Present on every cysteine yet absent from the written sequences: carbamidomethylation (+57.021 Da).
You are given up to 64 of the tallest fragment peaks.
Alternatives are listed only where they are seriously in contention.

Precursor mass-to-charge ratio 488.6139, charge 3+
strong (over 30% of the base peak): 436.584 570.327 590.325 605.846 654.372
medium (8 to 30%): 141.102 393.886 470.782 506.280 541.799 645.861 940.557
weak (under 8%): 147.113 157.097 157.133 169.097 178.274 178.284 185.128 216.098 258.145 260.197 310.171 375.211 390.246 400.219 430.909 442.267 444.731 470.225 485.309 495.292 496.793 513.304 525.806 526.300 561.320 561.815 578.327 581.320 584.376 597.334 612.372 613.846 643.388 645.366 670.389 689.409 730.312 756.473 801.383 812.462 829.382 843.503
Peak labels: 141.102: internal PA-CO; 147.113: y1; 157.097: b2; 169.097: internal PA; 390.246: y3; 436.584: y10+++; 496.793: y7++; 561.320: y8-H2O++; 561.815: y8-NH3++; 570.327: y8++; 581.320: b10++; 597.334: y9-NH3++; 605.846: y9++; 645.366: y10-H2O++; 645.861: y10-NH3++; 654.372: y10++; 689.409: y5
Candidate: GVPAFFRWLSRK, 0.99
Molecular formula: C71H106N20O14
Error: +0.1 ppm
Matched intensity: 69%
Bonds covered: 8 of 11
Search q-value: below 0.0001
Measured neutral mass: 1462.820 Da
Order not shown by the fragments: G1-V2, F6-R7, W8-L9

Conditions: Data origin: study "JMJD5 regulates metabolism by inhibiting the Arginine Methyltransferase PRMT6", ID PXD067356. Species in the dataset: Homo sapiens and Mus musculus. Sample conditions: genotype: JMJD5 catalytically dead mutant. Digestion enzyme: trypsin. Spectra were acquired by HCD fragmentation; the instrument was Orbitrap Fusion Lumos.